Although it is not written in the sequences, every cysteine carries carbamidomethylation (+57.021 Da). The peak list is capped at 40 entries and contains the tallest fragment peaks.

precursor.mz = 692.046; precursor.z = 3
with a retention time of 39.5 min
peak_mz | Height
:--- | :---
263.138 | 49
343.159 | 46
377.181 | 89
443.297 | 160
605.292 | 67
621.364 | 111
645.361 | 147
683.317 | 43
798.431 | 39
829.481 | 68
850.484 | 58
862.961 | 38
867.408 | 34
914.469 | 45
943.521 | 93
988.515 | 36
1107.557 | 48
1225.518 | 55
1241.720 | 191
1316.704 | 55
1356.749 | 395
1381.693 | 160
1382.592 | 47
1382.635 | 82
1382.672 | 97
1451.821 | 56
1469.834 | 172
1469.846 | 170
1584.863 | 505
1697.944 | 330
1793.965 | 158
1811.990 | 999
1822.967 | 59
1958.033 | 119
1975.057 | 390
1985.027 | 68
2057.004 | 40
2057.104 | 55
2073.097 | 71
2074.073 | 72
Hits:
1. VYNLDIN[+0.9840]GLKNALSN[+0.9840]APKK [very strong]
PTMs: deamidation on N7 and deamidation on N15
Chemical formula: C92H152N24O30
Bonds covered: 11 of 18
Measured neutral mass: 2073.116 Da
Matched peaks: 443.30 is y4; 645.36 is y6; 829.48 is y8; 943.52 is y9; 1241.72 is y12; 621.36 is y12(2+); 1356.75 is y13; 1469.83 is y14; 1584.86 is y15; 1697.94 is y16; 1811.99 is y17; 1975.06 is y18; 263.14 is b2; 377.18 is b3; 605.29 is b5; 1451.82 is y14-H2O; 1793.97 is y17-H2O; 1958.03 is y18-NH3; 343.16 is internal NLD

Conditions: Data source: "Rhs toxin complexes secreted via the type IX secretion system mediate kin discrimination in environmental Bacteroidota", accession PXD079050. Organism(s): Chryseobacterium nematophagum. Conditions of this sample: material: culture supernatant (secreted proteins); genotype: wild type; time: overnight culture; extract: TCA precipitation. Proteins were proteolysed with trypsin. Instrument | timsTOF HT.